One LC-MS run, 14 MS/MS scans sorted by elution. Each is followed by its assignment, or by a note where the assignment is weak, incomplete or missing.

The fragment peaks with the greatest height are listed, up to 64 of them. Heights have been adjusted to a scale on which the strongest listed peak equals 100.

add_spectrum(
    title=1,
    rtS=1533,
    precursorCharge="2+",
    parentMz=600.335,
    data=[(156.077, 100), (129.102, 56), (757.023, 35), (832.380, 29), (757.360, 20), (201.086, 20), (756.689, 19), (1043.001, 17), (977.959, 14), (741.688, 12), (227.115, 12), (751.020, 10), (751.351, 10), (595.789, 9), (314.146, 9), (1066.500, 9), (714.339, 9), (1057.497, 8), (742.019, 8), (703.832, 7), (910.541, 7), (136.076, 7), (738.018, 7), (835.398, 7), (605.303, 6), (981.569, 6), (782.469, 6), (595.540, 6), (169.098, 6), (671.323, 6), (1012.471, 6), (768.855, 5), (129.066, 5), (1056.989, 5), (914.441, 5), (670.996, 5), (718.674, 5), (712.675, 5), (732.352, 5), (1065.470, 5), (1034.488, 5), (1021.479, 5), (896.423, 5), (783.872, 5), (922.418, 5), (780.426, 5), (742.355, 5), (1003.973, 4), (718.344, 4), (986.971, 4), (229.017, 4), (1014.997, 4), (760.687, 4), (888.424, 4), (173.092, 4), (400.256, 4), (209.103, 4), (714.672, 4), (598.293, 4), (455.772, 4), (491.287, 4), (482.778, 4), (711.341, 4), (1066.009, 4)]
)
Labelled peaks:
  757.360 y7
  782.469 b7
  910.541 b8 +Q
  455.772 b8++
  981.569 b9 +A
  491.287 b9++
  201.086 y2-H2O
  482.778 b9-NH3++
Possible peptides:
  KVKSPELQAEA, highly likely

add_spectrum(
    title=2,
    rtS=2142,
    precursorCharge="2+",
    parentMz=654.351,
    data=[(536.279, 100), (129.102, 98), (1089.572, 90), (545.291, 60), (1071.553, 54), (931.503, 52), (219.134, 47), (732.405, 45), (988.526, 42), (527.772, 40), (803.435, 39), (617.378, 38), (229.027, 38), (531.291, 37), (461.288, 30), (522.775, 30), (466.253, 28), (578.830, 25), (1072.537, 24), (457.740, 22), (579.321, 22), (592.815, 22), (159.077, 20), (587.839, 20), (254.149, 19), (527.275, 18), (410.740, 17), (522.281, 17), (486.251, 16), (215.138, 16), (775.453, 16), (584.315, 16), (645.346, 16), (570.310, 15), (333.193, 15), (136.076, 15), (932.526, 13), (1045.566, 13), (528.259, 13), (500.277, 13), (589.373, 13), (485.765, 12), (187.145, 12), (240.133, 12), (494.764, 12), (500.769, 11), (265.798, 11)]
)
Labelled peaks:
  219.134 y2 +LS
  333.193 b3 +KGF
  461.288 b4 +K
  617.378 b6 +GV
  732.405 b7 +D
  803.435 b8 +A
  931.503 b9 +Q
  466.253 b9++
  988.526 b10 +G
  494.764 b10++
  1089.572 b11 +T
  545.291 b11++
  457.740 b9-NH3++
  485.765 b10-H2O++
  486.251 b10-NH3++
  1071.553 b11-H2O
  1072.537 b11-NH3
  536.279 b11-H2O++
  775.453 a8
  645.346 precursor-H2O++
  159.077 GT internal
  187.145 TL-CO internal
  215.138 TL internal
Possible peptides:
  KGFKGVDAQGTLS, almost certain

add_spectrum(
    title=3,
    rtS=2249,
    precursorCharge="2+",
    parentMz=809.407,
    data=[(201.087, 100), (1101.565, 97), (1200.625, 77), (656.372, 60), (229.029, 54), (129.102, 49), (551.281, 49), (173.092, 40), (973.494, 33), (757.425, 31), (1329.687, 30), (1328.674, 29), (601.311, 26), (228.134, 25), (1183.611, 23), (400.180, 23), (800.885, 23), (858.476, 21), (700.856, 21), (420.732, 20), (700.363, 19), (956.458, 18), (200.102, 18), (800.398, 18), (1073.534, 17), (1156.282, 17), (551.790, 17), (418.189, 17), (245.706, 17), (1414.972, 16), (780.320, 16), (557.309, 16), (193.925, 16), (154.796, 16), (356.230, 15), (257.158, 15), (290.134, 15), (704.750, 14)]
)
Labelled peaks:
  290.134 y3 +AEA
  418.189 y4 +Q
  257.158 b2 +KQ
  356.230 b3 +V
  557.309 b6 +GSG
  656.372 b7 +V
  757.425 b8 +T
  858.476 b9 +T
  973.494 b10 +D
  1101.565 b11 +Q
  551.281 b11++
  1200.625 b12 +V
  1328.674 b13 +Q
  700.363 b14++ +A
  201.087 y2-H2O
  400.180 y4-H2O
  420.732 b9-H2O++
  956.458 b10-NH3
  1183.611 b12-NH3
  800.398 precursor-H2O++
  800.885 precursor-NH3++
  200.102 QA internal
  228.134 QV internal
  1329.687 b13 13C
Possible peptides:
  KQVGSGVTTDQVQAEA, almost certain

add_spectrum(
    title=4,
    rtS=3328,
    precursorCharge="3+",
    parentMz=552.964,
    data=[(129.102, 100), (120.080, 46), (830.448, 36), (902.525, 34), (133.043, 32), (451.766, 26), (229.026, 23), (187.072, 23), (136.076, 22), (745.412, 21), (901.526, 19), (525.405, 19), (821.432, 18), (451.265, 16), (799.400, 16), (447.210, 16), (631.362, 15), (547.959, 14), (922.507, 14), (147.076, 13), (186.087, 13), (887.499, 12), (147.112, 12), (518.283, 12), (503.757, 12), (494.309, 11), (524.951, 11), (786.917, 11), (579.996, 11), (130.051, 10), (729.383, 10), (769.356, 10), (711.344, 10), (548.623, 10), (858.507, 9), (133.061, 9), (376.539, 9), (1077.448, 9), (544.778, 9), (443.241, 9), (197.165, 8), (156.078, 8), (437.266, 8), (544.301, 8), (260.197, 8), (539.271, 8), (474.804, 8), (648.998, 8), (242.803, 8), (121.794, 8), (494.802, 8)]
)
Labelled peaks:
  147.112 y1 +K
  260.197 y2 +L
  518.283 y4 +EE
  631.362 y5 +I
  745.412 y6 +N
  858.507 y7 +I
  799.400 b7
  129.102 y1-H2O
  120.080 b2-H2O++
Possible peptides:
  KQLENGEINIEELK, highly likely

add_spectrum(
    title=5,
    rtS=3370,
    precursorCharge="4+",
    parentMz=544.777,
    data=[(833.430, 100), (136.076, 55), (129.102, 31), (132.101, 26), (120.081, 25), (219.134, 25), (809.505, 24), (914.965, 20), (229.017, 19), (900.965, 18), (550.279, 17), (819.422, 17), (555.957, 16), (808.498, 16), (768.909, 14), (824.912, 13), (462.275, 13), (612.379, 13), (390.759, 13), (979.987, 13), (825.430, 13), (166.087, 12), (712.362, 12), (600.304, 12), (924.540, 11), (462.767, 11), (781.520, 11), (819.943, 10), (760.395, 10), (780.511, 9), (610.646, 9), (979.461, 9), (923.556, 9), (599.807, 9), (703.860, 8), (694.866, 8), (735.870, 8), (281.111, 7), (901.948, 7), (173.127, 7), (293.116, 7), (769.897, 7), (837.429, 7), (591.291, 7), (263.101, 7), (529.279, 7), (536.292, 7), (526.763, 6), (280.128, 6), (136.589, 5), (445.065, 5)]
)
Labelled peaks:
  132.101 y1 +L
  219.134 y2 +S
  712.362 b12++
  768.909 b13++ +L
  833.430 b14++ +E
  555.957 b14+++
  914.965 b15++ +Y
  703.860 b12-NH3++
  760.395 b13-NH3++
  824.912 b14-NH3++
  136.076 imm. Y
Possible peptides:
  KEEERPQIRGAELEYESL, highly likely

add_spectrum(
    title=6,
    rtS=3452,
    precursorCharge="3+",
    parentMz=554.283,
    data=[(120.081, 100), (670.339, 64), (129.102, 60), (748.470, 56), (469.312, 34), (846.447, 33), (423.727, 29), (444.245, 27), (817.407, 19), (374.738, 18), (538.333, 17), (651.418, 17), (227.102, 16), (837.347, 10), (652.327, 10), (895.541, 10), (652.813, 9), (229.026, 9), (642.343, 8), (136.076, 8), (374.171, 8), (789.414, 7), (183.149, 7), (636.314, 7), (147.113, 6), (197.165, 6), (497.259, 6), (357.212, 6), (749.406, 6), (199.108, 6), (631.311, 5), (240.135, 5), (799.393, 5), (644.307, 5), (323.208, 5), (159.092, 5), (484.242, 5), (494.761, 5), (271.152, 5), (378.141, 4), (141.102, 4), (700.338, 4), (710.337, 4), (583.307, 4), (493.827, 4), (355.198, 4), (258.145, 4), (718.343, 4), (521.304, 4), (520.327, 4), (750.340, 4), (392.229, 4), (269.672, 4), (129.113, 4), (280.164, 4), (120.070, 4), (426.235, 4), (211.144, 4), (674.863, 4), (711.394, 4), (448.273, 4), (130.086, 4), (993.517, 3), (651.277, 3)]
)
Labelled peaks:
  837.347 y7
  652.813 y11++
  710.337 y12++ +D
  357.212 b3 +KID
  583.307 b5 +PE
  711.394 b6 +K
  674.863 b12++
  644.307 y11-NH3++
  120.081 imm. F
Possible peptides:
  KIDPEKLSVNSHFM[Oxidation], highly likely

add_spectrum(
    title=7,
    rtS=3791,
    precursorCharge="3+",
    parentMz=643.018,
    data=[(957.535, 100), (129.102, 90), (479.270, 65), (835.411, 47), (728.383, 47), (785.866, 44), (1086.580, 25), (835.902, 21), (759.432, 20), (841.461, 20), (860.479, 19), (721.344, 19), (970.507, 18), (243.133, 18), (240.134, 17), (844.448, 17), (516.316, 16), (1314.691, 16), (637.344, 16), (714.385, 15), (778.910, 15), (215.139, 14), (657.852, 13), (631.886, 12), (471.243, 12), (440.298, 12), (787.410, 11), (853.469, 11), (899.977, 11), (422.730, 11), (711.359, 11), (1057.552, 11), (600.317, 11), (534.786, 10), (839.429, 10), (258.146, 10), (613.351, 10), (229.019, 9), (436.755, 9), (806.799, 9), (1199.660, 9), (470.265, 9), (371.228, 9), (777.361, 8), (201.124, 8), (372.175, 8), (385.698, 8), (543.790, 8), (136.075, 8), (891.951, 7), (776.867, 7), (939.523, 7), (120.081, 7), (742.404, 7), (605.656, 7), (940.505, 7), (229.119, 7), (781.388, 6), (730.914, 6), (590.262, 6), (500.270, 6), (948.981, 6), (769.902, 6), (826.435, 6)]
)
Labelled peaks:
  516.316 y4
  759.432 y6 +DK
  860.479 y7 +T
  957.535 y8 +P
  479.270 y8++
  1086.580 y9 +E
  543.790 y9++
  1199.660 y10 +I
  1314.691 y11 +D
  657.852 y11++
  714.385 y12++ +I
  778.910 y13++ +E
  899.977 y15++ +EI
  600.317 y15+++
  258.146 b2 +KE
  371.228 b3 +I
  500.270 b4 +E
  613.351 b5 +I
  728.383 b6 +D
  841.461 b7 +I
  970.507 b8 +E
  742.404 y6-NH3
  939.523 y8-H2O
  940.505 y8-NH3
  470.265 y8-H2O++
  534.786 y9-H2O++
  769.902 y13-H2O++
  826.435 y14-H2O++
  240.134 b2-H2O
  711.359 b6-NH3
  637.344 precursor-NH3+++
  201.124 ID-CO internal
  215.139 EI-CO internal
  229.119 ID internal
  243.133 EI internal
  372.175 EIE internal
  471.243 IEID internal
Possible peptides:
  KEIEIDIEPTDKVERI, almost certain

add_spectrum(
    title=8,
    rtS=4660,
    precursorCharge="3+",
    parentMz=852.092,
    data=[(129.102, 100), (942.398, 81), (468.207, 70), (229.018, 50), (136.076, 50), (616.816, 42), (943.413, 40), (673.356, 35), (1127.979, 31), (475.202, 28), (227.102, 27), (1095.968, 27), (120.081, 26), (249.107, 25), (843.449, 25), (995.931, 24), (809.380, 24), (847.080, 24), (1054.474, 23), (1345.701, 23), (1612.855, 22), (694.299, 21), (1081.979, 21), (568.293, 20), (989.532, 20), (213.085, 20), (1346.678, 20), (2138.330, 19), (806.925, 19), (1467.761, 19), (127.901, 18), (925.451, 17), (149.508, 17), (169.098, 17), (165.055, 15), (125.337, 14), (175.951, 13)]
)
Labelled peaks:
  249.107 y2 +TE
  475.202 y4 +PE
  942.398 y9
  568.293 b10++
  616.816 b11++ +P
  1345.701 b12 +I
  673.356 b12++
  1612.855 b15 +PAV
  806.925 b15++
  468.207 PPGTD internal
  120.081 imm. F
Possible peptides:
  KLTRESGTDFPIPAVPPGTDPETE, highly likely

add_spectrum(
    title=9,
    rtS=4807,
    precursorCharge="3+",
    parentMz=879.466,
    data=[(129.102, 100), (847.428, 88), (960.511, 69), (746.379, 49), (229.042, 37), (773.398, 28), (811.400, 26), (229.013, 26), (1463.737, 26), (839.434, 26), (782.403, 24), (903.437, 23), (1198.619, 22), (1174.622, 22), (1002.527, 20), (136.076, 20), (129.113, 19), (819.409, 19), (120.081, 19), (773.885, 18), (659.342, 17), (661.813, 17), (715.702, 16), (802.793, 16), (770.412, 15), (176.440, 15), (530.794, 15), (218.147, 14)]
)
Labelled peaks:
  659.342 y6
  746.379 y7 +S
  847.428 y8 +T
  960.511 y9 +L
  1174.622 y11 +TI
  1463.737 y13 +C[Carbamidomethyl]E
  530.794 b9++
  782.403 b13++
  773.398 b13-H2O++
  773.885 b13-NH3++
  129.113 imm. R
Possible peptides:
  KIPQSHIQQIC[Carbamidomethyl]ETILTSGENLAR, highly likely

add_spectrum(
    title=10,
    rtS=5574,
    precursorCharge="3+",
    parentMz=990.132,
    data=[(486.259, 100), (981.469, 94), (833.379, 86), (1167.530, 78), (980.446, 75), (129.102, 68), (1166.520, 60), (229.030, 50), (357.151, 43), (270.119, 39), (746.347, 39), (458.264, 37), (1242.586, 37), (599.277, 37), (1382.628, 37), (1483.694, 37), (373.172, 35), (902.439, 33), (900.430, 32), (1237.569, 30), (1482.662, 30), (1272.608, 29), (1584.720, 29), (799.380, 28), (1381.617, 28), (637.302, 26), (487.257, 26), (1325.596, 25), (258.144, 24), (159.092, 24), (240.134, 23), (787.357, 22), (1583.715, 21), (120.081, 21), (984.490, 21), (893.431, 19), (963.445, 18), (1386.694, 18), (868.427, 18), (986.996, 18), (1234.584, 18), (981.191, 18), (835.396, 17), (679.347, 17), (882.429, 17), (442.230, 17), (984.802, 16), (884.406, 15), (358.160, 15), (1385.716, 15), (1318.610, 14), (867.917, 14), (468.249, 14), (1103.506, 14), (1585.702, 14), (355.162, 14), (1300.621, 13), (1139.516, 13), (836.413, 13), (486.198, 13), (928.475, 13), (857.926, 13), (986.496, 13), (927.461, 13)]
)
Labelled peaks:
  270.119 y2 +HN
  357.151 y3 +S
  486.198 y4 +E
  599.277 y5 +L
  746.347 y6 +F
  833.379 y7 +S
  980.446 y8 +F
  1166.520 y9 +W
  1237.569 y10 +A
  1381.617 y12 +GS
  1482.662 y13 +T
  1583.715 y14 +T
  258.144 b2 +KE
  373.172 b3 +D
  486.259 b4 +I
  799.380 b7 +PSE
  1272.608 b11
  240.134 b2-H2O
  355.162 b3-H2O
  468.249 b4-H2O
  893.431 b17-NH3++
  1103.506 b20-NH3++
  458.264 a4
  358.160 EDI internal
  442.230 PSEK internal
  120.081 imm. F
  159.092 imm. W
  1167.530 y9 13C
  1382.628 y12 13C
  1584.720 y14 13C
Possible peptides:
  KEDIPSEKSEEITTGSAWFSFLESHN, almost certain

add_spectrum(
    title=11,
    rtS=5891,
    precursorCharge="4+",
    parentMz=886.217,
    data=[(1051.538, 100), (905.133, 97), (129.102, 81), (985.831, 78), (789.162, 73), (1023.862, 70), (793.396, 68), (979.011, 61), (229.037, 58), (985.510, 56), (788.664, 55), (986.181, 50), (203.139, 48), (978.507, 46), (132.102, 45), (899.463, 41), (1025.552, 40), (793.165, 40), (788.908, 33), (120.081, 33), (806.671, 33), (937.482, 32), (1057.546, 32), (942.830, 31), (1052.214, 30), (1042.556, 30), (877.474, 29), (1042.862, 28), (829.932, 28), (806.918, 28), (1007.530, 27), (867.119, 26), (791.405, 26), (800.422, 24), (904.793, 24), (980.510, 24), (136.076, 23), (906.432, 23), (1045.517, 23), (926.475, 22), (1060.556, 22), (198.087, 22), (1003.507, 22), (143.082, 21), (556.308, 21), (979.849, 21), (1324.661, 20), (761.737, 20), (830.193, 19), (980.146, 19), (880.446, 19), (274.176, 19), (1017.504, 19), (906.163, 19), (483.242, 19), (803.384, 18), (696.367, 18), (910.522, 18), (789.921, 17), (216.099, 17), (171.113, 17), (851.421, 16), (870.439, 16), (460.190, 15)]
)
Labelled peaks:
  132.102 y1 +L
  203.139 y2 +A
  274.176 y3 +A
  556.308 b5
  910.522 b8 +LQL
  1025.552 b9 +D
  1324.661 b12 +QGN
  978.507 b17++
  1042.556 b18++ +K
  761.737 b20+++ +AQ
  904.793 b24+++
  985.510 b26+++ +LE
  120.081 imm. F
  979.011 b17++ 13C
Possible peptides:
  KALQDLQLDQGNQKDFIKAQDLSNLENTVAAL, highly likely

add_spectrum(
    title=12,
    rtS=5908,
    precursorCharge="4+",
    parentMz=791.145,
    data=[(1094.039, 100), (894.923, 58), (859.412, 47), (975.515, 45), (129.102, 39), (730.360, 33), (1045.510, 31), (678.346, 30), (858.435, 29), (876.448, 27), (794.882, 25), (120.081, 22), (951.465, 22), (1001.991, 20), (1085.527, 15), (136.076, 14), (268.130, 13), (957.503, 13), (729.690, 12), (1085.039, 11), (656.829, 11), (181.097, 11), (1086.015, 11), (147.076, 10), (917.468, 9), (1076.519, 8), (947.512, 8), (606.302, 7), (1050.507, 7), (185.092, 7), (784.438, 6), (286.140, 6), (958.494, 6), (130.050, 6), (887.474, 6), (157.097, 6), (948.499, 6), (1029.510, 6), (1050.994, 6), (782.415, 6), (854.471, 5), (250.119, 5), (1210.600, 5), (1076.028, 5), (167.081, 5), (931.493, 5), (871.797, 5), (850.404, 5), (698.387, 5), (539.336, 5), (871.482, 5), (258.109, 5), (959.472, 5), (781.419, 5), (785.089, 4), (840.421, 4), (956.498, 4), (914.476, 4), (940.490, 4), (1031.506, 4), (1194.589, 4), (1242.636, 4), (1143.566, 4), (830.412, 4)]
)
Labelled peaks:
  606.302 y9++
  656.829 y10++ +T
  730.360 y11++ +F
  794.882 y12++ +E
  859.412 y13++ +E
  894.923 y14++ +A
  951.465 y15++ +L
  1001.991 y16++ +T
  1045.510 y17++ +S
  1094.039 y18++ +P
  729.690 y18+++
  1143.566 y19++ +V
  678.346 b6
  876.448 b8 +PT
  975.515 b9 +V
  130.050 y1-H2O
  917.468 y7-NH3
  1031.506 y8-NH3
  850.404 y13-H2O++
  1085.039 y18-H2O++
  1085.527 y18-NH3++
  181.097 b3-H2O++
  858.435 b8-H2O
  957.503 b9-H2O
  958.494 b9-NH3
  157.097 PS-CO internal
  167.081 PS-H2O internal
  185.092 PS internal
  268.130 PST-H2O internal
  286.140 PST internal
  120.081 imm. F
  136.076 imm. Y
Possible peptides:
  KYSIGEPTVPSTLAEEFTYNPFMRVRE, highly likely

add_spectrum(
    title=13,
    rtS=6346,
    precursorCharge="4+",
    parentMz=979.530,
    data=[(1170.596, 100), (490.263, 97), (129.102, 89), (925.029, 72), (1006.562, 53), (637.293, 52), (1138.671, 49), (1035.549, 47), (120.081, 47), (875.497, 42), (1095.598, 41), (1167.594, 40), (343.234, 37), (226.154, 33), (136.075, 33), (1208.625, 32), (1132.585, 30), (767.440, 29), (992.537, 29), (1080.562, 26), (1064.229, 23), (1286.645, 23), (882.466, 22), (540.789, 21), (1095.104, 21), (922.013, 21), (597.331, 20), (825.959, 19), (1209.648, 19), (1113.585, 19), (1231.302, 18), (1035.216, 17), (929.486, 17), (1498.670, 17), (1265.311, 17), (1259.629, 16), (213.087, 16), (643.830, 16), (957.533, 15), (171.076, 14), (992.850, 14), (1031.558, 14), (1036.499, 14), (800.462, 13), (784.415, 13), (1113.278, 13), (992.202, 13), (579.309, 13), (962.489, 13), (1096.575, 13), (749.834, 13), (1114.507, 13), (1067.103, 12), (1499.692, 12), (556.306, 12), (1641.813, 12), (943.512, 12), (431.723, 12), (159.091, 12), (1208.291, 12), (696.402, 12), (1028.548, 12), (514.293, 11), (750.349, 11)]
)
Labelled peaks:
  1138.671 y9
  922.013 y15++
  957.533 y16++ +A
  1095.104 y19++ +GAF
  800.462 b8
  929.486 b9 +E
  1028.548 b10 +V
  579.309 b11++ +E
  1286.645 b12 +E
  643.830 b12++
  120.081 imm. F
  136.075 imm. Y
  1095.598 y19++ 13C
Possible peptides:
  KAAETTVVEVEEIVDIGAFAPEDIHIPQIYVHRLI, highly likely

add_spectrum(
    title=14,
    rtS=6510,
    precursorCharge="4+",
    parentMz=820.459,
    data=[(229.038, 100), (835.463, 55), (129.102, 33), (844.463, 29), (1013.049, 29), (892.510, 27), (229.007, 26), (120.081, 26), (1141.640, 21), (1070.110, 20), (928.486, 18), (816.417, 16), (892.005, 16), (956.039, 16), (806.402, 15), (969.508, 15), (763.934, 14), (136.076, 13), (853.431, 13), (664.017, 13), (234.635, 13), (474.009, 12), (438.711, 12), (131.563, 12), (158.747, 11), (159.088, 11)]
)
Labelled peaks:
  835.463 y16++
  892.005 y17++ +L
  956.039 y18++ +Q
  1013.049 y19++ +N
  844.463 b7
  1141.640 b10 +PSI
  892.510 y17++ 13C
Possible peptides:
  KQLTEMLPSILNQLGADSLTSLRRLAEALP, about even

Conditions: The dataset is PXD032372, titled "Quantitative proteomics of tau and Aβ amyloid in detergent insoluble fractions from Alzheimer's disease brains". Sample: Homo sapiens. Sample details: material: frontal cortex; clinical group: Alzheimer's disease. Digestion was done with Lys-N. MS instrument: Orbitrap Eclipse | fragmentation: HCD.